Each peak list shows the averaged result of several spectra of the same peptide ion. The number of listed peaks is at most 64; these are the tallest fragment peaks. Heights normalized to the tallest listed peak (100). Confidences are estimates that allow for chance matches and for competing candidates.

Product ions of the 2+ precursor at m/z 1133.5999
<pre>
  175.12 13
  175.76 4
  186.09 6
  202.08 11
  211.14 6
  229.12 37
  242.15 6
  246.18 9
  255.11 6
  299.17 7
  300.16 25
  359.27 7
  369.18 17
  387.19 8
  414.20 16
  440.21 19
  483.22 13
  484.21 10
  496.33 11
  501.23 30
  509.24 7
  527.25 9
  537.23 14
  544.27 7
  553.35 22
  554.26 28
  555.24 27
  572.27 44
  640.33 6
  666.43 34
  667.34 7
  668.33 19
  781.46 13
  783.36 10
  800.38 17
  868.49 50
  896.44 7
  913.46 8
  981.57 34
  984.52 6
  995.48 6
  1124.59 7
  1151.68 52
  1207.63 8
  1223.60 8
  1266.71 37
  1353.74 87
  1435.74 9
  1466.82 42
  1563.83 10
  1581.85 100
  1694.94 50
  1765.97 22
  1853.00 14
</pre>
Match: DLANSAIDLSDGLISDLGHIVK, probability 0.99
Modified residues: none | Calculated monoisotopic mass: 2265.1852 Da | Matched intensity: 87% | Species: Escherichia coli | Order not shown by the fragments: D1-L2, G12-L13, V21-K22
Peak labels:
<pre>
  175.12 13 <unknown>
  175.76 4 <unknown>
  186.09 6 <int. AN>
  202.08 11 <int. NS>
  211.14 6 <unknown>
  229.12 37 <b2>
  242.15 6 <unknown>
  246.18 9 <y2>
  255.11 6 <unknown>
  299.17 7 <int. LAN>
  300.16 25 <b3>
  359.27 7 <y3>
  369.18 17 <unknown>
  387.19 8 <int. SAID>
  414.20 16 <b4>
  440.21 19 <unknown>
  483.22 13 <b5-18>
  484.21 10 <b5-17>
  496.33 11 <y4>
  501.23 30 <b5>
  509.24 7 <unknown>
  527.25 9 <unknown>
  537.23 14 <unknown>
  544.27 7 <a6>
  553.35 22 <y5>
  554.26 28 <b6-18>
  555.24 27 <b6-17>
  572.27 44 <b6>
  640.33 6 <unknown>
  666.43 34 <y6>
  667.34 7 <b7-18>
  668.33 19 <b7-17>
  781.46 13 <y7>
  783.36 10 <b8-17>
  800.38 17 <b8>
  868.49 50 <y8>
  896.44 7 <b9-17>
  913.46 8 <b9>
  981.57 34 <y9>
  984.52 6 <unknown>
  995.48 6 <unknown>
  1124.59 7 <p-18^2+>
  1151.68 52 <y11>
  1207.63 8 <unknown>
  1223.60 8 <unknown>
  1266.71 37 <y12>
  1353.74 87 <y13>
  1435.74 9 <unknown>
  1466.82 42 <y14>
  1563.83 10 <y15-18>
  1581.85 100 <y15>
  1694.94 50 <y16>
  1765.97 22 <y17>
  1853.00 14 <y18>
</pre>

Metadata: The sample was obtained from Escherichia coli. For these spectra the fragmentation method was HCD.